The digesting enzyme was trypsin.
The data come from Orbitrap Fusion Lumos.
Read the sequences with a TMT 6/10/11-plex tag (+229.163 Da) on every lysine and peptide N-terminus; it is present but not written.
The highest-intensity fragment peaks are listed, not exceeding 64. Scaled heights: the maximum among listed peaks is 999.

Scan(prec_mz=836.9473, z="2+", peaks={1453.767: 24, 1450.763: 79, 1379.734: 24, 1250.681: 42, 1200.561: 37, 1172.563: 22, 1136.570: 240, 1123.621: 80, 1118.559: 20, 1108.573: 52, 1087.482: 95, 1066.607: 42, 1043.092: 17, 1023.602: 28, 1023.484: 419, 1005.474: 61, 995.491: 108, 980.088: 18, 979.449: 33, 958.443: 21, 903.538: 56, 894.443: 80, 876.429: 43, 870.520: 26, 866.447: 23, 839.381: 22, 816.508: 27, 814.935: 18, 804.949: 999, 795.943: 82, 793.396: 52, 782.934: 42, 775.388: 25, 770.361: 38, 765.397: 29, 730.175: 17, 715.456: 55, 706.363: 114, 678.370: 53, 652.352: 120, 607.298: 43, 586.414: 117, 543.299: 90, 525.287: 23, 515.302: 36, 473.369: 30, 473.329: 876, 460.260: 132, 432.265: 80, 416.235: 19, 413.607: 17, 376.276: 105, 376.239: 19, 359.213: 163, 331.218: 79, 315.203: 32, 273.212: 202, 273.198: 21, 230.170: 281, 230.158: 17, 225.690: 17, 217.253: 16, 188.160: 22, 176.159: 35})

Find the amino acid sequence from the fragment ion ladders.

Precursor record: m/z 836.9473 | charge 2+ | neutral mass 1671.880 Da.

Reading from the C-terminal end, the y series starts at water plus a proton (19.018):
y1 376.276: +357.258 = K(+229.16)
y2 473.329: +97.053 = P
y3 586.414: +113.085 = L/I
y4 715.456: +129.042 = E
y5 816.508: +101.052 = T
y6 903.538: +87.030 = S
y7 1066.607: +163.069 = Y
The last y ion falls 606.28 short of MH+, which corresponds to a gap, not read here

Here is the b series, read from the N-terminus and starting from a proton (1.007):
b1 359.213: +358.206 = E with the terminal +229.16
b2 460.260: +101.047 = T
b3 607.298: +147.038 = M(+15.99)
b4 770.361: +163.063 = Y
b6 958.443: +188.082 = a gap (could be S + T, in either order)
b7 1087.482: +129.039 = E
b8 1200.561: +113.079 = L/I
Whole peptide (MH+, less water) minus the last b ion: 454.32 = a gap (could be K(+229.16) + P, in either order)

Match = ETM[+15.9949]YSTEIPK, mass (calc.) = 1671.880 Da. The masses do not tell L from I, so that choice is not read from the ladders.

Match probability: 99%
Interpreted peaks:
parent-CH4SO++: 804.95
y2: 473.33
b7-CH4SO: 1023.48
cleaved tag: 230.17
b8-CH4SO: 1136.57
b1: 359.21
b2: 460.26
y3: 586.41
b4-CH4SO: 706.36
y1: 376.28
b7: 1087.48
b3-CH4SO: 543.30
a2: 432.27
b6-CH4SO: 894.44
a1: 331.22
y6: 903.54
y4: 715.46
b5-CH4SO: 793.40
b3: 607.30
y7: 1066.61
y9-CH4SO: 1250.68
b4: 770.36
b8: 1200.56
y5: 816.51
y7-NH3++: 525.29
b5-H2O: 839.38
b6: 958.44